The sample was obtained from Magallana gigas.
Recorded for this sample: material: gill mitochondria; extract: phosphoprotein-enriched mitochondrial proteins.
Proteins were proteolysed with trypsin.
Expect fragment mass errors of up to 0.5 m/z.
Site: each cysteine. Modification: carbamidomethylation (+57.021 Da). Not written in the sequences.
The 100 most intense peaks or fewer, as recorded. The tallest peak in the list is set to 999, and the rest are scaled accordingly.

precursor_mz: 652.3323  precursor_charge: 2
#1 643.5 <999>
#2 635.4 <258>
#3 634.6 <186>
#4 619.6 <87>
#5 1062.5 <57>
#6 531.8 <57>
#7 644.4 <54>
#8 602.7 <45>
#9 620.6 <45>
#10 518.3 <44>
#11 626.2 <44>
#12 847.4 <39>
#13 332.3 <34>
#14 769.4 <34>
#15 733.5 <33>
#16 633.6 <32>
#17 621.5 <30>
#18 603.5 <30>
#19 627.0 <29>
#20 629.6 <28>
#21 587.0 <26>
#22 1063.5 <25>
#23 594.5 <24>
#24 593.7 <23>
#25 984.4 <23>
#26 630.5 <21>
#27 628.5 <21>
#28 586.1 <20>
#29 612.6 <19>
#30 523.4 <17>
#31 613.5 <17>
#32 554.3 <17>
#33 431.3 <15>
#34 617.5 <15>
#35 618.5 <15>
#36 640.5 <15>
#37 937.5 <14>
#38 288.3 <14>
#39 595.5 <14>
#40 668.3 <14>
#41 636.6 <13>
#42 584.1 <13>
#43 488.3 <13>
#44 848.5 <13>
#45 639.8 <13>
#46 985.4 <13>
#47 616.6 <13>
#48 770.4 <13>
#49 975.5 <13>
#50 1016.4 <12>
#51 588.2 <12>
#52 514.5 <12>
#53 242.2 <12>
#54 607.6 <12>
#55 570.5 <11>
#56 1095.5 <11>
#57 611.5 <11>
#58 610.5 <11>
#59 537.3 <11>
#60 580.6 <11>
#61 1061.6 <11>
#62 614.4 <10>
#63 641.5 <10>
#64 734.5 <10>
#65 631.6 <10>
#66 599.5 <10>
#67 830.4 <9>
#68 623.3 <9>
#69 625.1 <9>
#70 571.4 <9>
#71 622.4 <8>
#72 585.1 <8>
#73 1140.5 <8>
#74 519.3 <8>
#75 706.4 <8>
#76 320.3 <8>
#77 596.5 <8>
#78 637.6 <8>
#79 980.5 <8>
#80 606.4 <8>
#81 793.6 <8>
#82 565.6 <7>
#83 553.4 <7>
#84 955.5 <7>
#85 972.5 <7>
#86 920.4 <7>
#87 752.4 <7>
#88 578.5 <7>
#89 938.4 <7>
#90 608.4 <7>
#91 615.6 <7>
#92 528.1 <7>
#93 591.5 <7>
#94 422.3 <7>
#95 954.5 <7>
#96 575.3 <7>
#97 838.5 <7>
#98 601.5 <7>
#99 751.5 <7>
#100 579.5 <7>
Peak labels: 643.5 [parent-H2O 2+]; 619.6 [y6]; 1062.5 [y10]; 531.8 [y10 2+]; 620.6 [y6 M+1]; 518.3 [y5]; 847.4 [y8]; 332.3 [y3]; 769.4 [b7-NH3]; 733.5 [y7]; 1063.5 [y10 M+1]; 848.5 [y8 M+1]; 770.4 [b7-NH3 M+1]; 734.5 [y7 M+1]; 519.3 [y5 M+1]
Peptide call: QLSQNNTSVNAK
How sure: almost certain
Modifications: none
Molecular formula: C52H90N18O21